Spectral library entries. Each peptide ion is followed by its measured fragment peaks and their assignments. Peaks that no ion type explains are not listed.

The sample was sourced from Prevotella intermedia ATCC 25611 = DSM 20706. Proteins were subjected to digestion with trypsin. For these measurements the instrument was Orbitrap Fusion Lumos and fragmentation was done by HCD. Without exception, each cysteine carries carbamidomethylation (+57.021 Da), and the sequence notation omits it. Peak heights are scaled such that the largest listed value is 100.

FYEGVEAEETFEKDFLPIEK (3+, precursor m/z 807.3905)
(120.08,64.1) Imm-F
(129.10,12.9) y1-H2O
(130.09,4.5) y1-NH3
(136.08,61.8) Imm-Y
(147.11,10.3) y1
(157.10,3.9) int(GV)
(183.15,6.3) int(LP-CO)
(187.07,6.7) int(EG)
(211.14,5.5) int(LP)
(258.14,14.7) y2-H2O
(265.12,5.4) int(YE-CO)
(268.13,4.4) int(EGV-H2O)
(276.16,19.8) y2
(283.14,100.0) a2
(286.14,8.0) int(EGV)
(293.11,7.6) int(YE)
(311.14,32.2) b2
(330.13,3.8) int(EAE)
(340.19,9.7) int(PIE)
(350.13,4.5) int(YEG)
(389.24,4.1) y3
(415.18,3.9) int(EGVE)
(440.18,5.7) b3
(486.29,70.0) y4
(497.20,4.8) b4
(599.38,3.8) y5
(683.87,4.5) y11++
(746.45,5.1) y6
(748.39,4.6) y12++
(812.91,3.7) y13++
(813.41,5.2) y13++ iso1
(848.43,9.8) y14++
(848.93,15.4) y14++ iso1
(861.47,8.9) y7
(903.94,5.2) y15-H2O++
(912.95,22.8) y15++
(962.48,5.7) y16++
(989.57,8.9) y8
(990.99,18.6) y17++
(1046.51,6.2) y18-H2O++
(1055.51,16.5) y18++
(1118.61,10.3) y9
(1137.04,5.1) y19++
(1265.68,8.7) y10
(1266.67,8.8) y10 iso1
(1366.72,9.4) y11
Assignment confidence: 99%

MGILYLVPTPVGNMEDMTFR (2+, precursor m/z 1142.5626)
(175.12,1.5) y1
(189.07,2.3) b2
(249.16,3.6) int(LY-CO)
(274.16,1.8) a3
(277.15,9.0) int(LY)
(284.20,4.5) int(GIL)
(302.15,11.5) b3
(376.22,1.8) int(YLV)
(387.24,2.9) a4
(390.24,6.3) int(ILY)
(415.24,5.0) b4
(423.24,1.5) y3
(447.26,6.3) int(GILY)
(550.31,8.2) a5
(554.28,12.9) y4
(578.30,11.1) b5
(648.79,2.0) y11++
(663.39,3.7) a6
(669.30,3.7) y5
(691.39,4.1) b6
(790.46,1.4) b7
(929.38,1.5) y7
(1100.45,4.6) y9
(1296.57,11.6) y11
(1397.62,3.3) y12
(1476.66,5.1) y13-H2O
(1477.65,7.0) y13-NH3
(1494.67,100.0) y13
(1593.74,14.1) y14
(1706.82,5.4) y15
(1869.89,2.4) y16
Assignment confidence: 99%

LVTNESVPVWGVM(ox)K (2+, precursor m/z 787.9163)
(147.11,2.8) y1
(185.16,39.7) a2
(197.13,3.1) int(VP)
(198.09,3.2) int(TN-H2O)
(213.16,24.9) b2
(216.10,17.5) int(TN)
(230.15,2.8) y2-CH4SO
(244.09,9.1) int(NE)
(294.15,16.7) y2
(314.21,4.1) b3
(345.14,19.4) int(TNE)
(386.24,8.0) y4-CH4SO
(393.22,3.4) y3
(411.22,4.1) b4-NH3
(432.17,4.8) int(TNES)
(440.23,8.4) int(PVWG)
(444.21,3.2) int(VTNE)
(450.24,24.3) y4
(539.30,8.7) int(PVWGV)
(557.30,6.8) b5
(572.32,11.8) y5-CH4SO
(626.32,6.7) b6-H2O
(627.30,3.9) b6-NH3
(636.32,29.5) y5
(644.33,2.9) b6
(686.33,4.4) int(PVWGVM(ox))
(725.38,4.5) b7-H2O
(768.44,50.7) y7-CH4SO
(832.44,100.0) y7
(867.50,5.7) y8-CH4SO
(931.51,12.8) y8
(954.54,9.4) y9-CH4SO
(1018.54,18.6) y9
(1083.58,4.3) y10-CH4SO
(1147.58,8.6) y10
(1197.62,6.1) y11-CH4SO
(1261.62,5.7) y11
(1298.67,5.6) y12-CH4SO
(1362.67,12.2) y12
Assignment confidence: 99%

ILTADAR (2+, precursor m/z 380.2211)
(86.10,100.0) Imm-L/I
(158.09,4.0) y1-NH3
(175.12,10.8) y1
(187.14,4.0) int(LT-CO)
(199.18,40.0) a2
(215.14,4.0) int(LT)
(227.18,8.0) b2
(229.13,5.5) y2-NH3
(246.16,73.6) y2
(314.67,3.3) y6-H2O++
(361.18,5.1) y3
(432.22,7.9) y4
(533.27,54.0) y5
(628.34,5.3) y6-H2O
(646.35,17.6) y6
Assignment confidence: 99%